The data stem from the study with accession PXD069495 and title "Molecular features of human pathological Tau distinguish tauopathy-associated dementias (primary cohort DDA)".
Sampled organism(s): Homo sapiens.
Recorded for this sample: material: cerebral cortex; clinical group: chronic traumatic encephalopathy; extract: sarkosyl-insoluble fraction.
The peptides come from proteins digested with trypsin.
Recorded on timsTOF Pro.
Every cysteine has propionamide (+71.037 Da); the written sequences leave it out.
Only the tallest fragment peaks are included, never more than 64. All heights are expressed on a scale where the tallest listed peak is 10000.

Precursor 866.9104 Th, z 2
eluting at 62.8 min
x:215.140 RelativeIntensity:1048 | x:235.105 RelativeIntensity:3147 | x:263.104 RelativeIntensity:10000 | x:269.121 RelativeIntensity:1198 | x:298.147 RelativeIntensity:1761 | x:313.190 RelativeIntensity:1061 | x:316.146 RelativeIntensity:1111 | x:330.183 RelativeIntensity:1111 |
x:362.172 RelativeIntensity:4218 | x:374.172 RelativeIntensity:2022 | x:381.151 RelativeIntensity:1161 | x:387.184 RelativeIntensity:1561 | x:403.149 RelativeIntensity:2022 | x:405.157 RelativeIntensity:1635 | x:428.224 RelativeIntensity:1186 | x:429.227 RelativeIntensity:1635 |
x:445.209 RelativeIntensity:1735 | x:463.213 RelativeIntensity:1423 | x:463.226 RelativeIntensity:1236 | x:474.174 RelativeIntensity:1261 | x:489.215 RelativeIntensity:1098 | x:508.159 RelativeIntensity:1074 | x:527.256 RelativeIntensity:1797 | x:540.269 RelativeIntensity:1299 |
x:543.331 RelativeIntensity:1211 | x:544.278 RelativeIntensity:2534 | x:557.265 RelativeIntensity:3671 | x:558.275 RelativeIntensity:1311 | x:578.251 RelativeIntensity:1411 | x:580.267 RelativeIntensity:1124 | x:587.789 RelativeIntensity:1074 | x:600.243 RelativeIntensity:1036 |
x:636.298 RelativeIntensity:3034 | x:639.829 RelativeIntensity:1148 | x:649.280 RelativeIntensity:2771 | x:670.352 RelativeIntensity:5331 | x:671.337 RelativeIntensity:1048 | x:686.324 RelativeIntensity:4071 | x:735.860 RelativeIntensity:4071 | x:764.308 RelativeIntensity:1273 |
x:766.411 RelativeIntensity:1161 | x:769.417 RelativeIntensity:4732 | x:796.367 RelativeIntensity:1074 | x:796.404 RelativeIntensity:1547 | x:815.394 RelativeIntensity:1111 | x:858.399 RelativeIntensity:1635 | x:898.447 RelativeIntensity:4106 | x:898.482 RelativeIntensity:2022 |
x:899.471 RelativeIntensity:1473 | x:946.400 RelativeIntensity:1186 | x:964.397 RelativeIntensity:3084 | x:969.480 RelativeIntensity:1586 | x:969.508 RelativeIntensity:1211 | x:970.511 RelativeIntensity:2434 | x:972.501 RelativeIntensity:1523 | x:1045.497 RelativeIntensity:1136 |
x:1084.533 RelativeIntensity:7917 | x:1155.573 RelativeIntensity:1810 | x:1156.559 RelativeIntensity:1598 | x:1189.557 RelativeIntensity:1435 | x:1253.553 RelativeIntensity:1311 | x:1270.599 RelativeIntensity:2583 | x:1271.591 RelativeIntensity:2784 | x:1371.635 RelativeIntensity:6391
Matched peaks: y4 at 428.224, y5 at 557.265, y6 at 670.352, y7 at 769.417, y8 at 898.447, y9 at 969.508, y10 at 1084.533, y11 at 1155.573, y12 at 1270.599, y13 at 1371.635, y13^2 at 686.324, y14^2 at 735.860, b2 at 263.104, b3 at 362.172, b4 at 463.213, b5 at 578.251, b6 at 649.280, b7 at 764.308, b9 at 964.397, y12-17 at 1253.553, b4-18 at 445.209, a2 at 235.105, precursor-17^2 at 858.399, TDAD internal at 403.149
Possible identities:
1. DFVTDADAEVLEHSGK (prob. 0.99)
Molecular formula: C74H113N19O29; Precursor mass error: +6.4 ppm; Matched intensity: 58%; Bond coverage: 11 of 15; Organism: Homo sapiens; Precursor neutral mass: 1731.806 Da; Stretches of unproven order: D1-F2, H13-K16